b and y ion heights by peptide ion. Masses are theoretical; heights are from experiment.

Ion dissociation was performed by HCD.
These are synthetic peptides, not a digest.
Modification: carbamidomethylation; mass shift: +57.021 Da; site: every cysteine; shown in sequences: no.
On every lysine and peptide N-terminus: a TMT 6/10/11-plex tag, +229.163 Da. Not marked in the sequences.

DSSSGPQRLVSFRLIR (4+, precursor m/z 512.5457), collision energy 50
(175.1190 999) = y1|(345.1971 789) = b1|(432.2292 559) = b2|(663.3147 390) = b5|(519.2612 380) = b3|
(401.2871 260) = y3|(606.2932 240) = b4|(522.7672 230) = b8++|(288.2030 180) = y2|(502.3242 90) = y8++|
(579.3093 90) = b9++|(445.7822 60) = y7++|(396.2480 50) = y6++|(352.7319 40) = y5++|(568.3286 30) = y15+++|
(791.4886 30) = y6|(279.1977 20) = y4++|(628.8434 20) = b10++|(888.4260 20) = b7

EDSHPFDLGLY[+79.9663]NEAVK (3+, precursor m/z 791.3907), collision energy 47
(474.2397 999) = b2|(561.2718 919) = b3|(376.2757 689) = y1|(698.3307 679) = b4|(529.2430 370) = b7++|
(475.3441 280) = y2|(349.6690 270) = b4++|(546.3813 240) = y3|(359.2128 170) = b1|(675.4238 70) = y4|
(614.2958 60) = b9++|(789.4668 60) = y5|(398.1954 50) = b5++|(471.7296 50) = b6++|(1057.4788 40) = b7|
(585.7851 20) = b8++|(942.4518 10) = b6|(1032.4965 10) = y6

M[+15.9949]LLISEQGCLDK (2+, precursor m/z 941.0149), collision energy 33
(376.2757 999) = y1|(1165.5720 433) = y8|(603.3737 266) = b3|(716.4578 233) = b4|(377.2056 200) = b1|
(821.4388 200) = y5|(1278.6561 200) = y9|(490.2897 166) = b2|(491.3027 166) = y2|(949.4974 166) = y6|
(604.3867 133) = y3|(1078.5400 133) = y7|(1391.7402 100) = y10|(1504.8242 100) = y11|(1060.5909 67) = b7|
(1505.7542 67) = b11|(764.4174 33) = y4|(803.4898 33) = b5

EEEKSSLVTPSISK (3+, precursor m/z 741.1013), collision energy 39
(760.4766 999) = y5|(631.3557 889) = b7++|(574.8136 859) = b6++|(463.3078 739) = y2|(680.8898 589) = b8++|
(376.2757 390) = y1|(731.4137 340) = b9++|(663.4238 310) = y4|(861.5243 280) = y6|(576.3918 240) = y3|
(359.2128 180) = b1|(531.2976 180) = b5++|(488.2554 150) = b2|(380.7419 100) = y5++|(487.7816 100) = b4++|
(960.5927 80) = y7|(1261.7040 70) = b7|(823.4561 50) = b11++|(1148.6200 50) = b6|(974.5559 40) = b4|
(431.2658 30) = y6++|(803.0030 30) = y11++|(1360.7725 30) = b8|(867.5243 20) = y12++|(932.0456 20) = y13++|
(1061.5879 20) = b5|(1073.6768 20) = y8|(1160.7089 20) = y9|(879.9981 10) = b12++|(923.5141 10) = b13++|
(1247.7408 10) = y10

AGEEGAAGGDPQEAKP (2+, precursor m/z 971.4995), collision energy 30
(913.9679 999) = b15++|(898.5195 599) = y6|(1044.4795 599) = b10|(544.3656 110) = y3|(473.3285 90) = y2|
(616.3140 80) = b4|(744.3726 70) = b6|(815.4097 70) = b7|(301.2073 60) = b1|(487.2714 60) = b3|
(1127.5895 50) = y9|(1398.6334 50) = b13|(1198.6266 40) = y10|(1469.6705 40) = b14|(872.4312 30) = b8|
(929.4526 30) = b9|(1326.6851 30) = y12|(673.3354 20) = b5|(801.4668 20) = y5|(358.2288 10) = b2|
(1013.5465 10) = y7|(1070.5680 10) = y8|(1641.7917 10) = y15

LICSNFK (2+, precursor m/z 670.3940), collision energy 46
(343.2543 999) = b1|(376.2757 310) = y1|(456.3383 310) = b2|(523.3442 180) = y2|(616.3690 150) = b3|
(817.4440 100) = b5|(637.3871 90) = y3|(884.4498 90) = y5|(724.4191 80) = y4|(703.4010 70) = b4|
(997.5338 30) = y6